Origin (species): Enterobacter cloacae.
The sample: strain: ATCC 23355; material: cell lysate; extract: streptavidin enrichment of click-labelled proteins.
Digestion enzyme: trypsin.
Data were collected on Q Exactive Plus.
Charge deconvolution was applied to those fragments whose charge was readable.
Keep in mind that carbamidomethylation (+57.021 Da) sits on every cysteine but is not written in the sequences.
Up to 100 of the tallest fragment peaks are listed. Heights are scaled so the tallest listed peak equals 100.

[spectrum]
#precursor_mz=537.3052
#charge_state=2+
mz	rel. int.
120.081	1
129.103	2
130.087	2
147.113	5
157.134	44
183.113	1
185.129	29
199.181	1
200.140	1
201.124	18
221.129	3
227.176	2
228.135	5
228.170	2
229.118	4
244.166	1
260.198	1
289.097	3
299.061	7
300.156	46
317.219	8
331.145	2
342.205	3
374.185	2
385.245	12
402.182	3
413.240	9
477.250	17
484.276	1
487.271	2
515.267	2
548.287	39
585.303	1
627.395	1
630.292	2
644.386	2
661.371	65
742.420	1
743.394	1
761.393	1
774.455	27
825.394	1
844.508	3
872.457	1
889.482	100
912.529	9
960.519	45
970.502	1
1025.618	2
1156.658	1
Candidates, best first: {"LADILACGLK": "very strong"}
Modifications: only the fixed ones; Formula: C47H84N12O14S; Mass error: +0.7 ppm; Share of listed intensity explained: 90%; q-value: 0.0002; From protein: Glycine dehydrogenase (decarboxylating) (gcvP, A0A7H8UD56); Taxon: Enterobacter cloacae; Measured neutral mass: 1072.596 Da; Order taken from the database: none
Marked peaks: 129.103 = y1-H2O, 130.087 = y1-NH3, 147.113 = y1, 157.134 = a2, 185.129 = b2, 199.181 = int IL-CO, 201.124 = int DI-CO, 227.176 = int IL, 229.118 = int DI, 260.198 = y2, 289.097 = int ACG, 300.156 = b3, 317.219 = y3, 331.145 = int CGL, 342.205 = int DIL, 385.245 = a4, 402.182 = int LACG, 413.240 = b4, 477.250 = y4, 548.287 = y5, 661.371 = y6, 774.455 = y7, 872.457 = y8-NH3, 889.482 = y8, 960.519 = y9